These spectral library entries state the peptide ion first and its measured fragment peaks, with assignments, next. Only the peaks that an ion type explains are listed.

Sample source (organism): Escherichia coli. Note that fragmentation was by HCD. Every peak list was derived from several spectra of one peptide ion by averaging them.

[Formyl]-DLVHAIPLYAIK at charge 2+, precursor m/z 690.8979
110.072 ... 100.00 (immonium H) / 129.103 ... 37.16 (y1-H2O) / 130.087 ... 26.98 (y1-NH3) / 136.076 ... 89.50 (immonium Y) / 147.113 ... 46.24 (y1) / 181.111 ... 4.58 (internal-HA-CO) / 183.150 ... 9.39 (internal-IP-CO) / 209.104 ... 22.27 (internal-HA) / 211.145 ... 11.61 (internal-IP) / 229.118 ... 6.92 (a2)
235.108 ... 6.39 (internal-YA) / 237.135 ... 5.09 (internal-VH) / 249.160 ... 15.33 (internal-LY-CO) / 257.113 ... 10.19 (b2) / 260.197 ... 19.96 (y2) / 277.155 ... 6.07 (internal-LY) / 322.188 ... 19.18 (internal-HAI) / 331.235 ... 12.90 (y3) / 374.210 ... 11.82 (internal-PLY) / 445.245 ... 25.39 (internal-PLYA)
493.241 ... 41.87 (b4) / 494.238 ... 7.95 (b4 iso1) / 494.303 ... 9.42 (y4) / 513.312 ... 27.51 (y9(2+)) / 558.330 ... 12.35 (internal-PLYAI) / 564.279 ... 86.43 (b5) / 649.369 ... 5.00 (a6) / 677.362 ... 57.42 (b6) / 704.437 ... 40.60 (y6) / 817.522 ... 14.62 (y7)
887.500 ... 20.95 (b8) / 888.550 ... 20.37 (y8) / 889.564 ... 10.11 (y8 iso1) / 1025.617 ... 11.54 (y9) / 1050.567 ... 4.66 (b9) / 1121.607 ... 5.96 (b10)
Match probability: 99%